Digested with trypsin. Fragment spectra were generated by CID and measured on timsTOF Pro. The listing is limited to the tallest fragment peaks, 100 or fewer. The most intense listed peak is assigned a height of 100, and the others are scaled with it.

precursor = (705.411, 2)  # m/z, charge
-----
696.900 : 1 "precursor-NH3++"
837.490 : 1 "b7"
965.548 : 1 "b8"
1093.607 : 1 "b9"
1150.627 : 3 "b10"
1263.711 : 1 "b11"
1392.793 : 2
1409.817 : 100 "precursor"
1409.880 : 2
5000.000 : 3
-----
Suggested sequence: TQIRPLQQQGIK
Confidence: good, 90%
Not ruled out: none in contention
Modified residues: none; Chemical formula: C61H108N20O18; Intensity explained: 94%; Backbone bonds with an ion: 5 of 11; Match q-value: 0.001; Observed mass: 1408.807 Da; Specificity: one end was not made by the enzyme; Order not shown by the fragments: T1-Q7